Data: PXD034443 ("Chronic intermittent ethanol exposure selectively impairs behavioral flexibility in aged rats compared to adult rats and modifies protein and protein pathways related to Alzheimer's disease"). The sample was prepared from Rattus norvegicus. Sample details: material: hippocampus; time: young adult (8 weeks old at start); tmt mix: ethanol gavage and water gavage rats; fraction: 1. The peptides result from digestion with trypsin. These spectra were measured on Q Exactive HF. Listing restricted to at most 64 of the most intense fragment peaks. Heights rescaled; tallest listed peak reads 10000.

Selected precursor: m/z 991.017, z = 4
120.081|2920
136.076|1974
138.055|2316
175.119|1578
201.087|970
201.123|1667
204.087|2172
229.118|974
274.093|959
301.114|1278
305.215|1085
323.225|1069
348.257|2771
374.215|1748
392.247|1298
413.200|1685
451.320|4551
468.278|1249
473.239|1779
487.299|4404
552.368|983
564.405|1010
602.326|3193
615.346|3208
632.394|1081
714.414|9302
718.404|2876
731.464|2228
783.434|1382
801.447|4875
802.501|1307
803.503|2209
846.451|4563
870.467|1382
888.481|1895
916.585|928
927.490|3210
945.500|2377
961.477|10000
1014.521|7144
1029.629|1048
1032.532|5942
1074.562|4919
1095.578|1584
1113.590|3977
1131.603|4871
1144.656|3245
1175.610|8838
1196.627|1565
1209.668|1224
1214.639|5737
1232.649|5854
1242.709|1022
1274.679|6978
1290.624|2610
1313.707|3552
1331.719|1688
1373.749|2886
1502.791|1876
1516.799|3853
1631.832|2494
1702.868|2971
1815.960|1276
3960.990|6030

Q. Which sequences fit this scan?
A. (+304.21)-YFVSSGSVTVNADSSVQLLAEEVVTLDMLDLGAAR - very strong

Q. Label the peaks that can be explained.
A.
y9 961.477
b3 714.414
y11 1175.610
b7-H2O 1014.521
y12 1274.679
b7 1032.532
b9 1232.649
b9-H2O 1214.639
y10 1074.562
b4 801.447
b8 1131.603
y8 846.451
y5 487.299
b8-H2O 1113.590
b12 1516.799
b10-H2O 1313.707
b6-H2O 927.490
b2 615.346
y6 602.326
y16 1702.868
imm F 120.081
y13 1373.749
b13 1631.832
b6 945.500
imm Y 136.076
b5 888.481
y14 1502.791
y4 374.215
b10 1331.719
int. VT 201.123
y1 175.119
b4-H2O 783.434
b5-H2O 870.467
int. NAD 301.114
y17 1815.960
b1 468.278
cleaved tag 305.215
int. EV 229.118
int. AE 201.087

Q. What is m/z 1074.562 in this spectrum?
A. The m/z 1074.562 peak is y10, meaning the last 10 residues (LDMLDLGAAR), charge 1+.

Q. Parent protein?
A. ATP synthase F(1) complex subunit delta, mitochondrial (Atp5f1d, P35434), residues 97 to 131 (other genes whose proteins hold it: 1).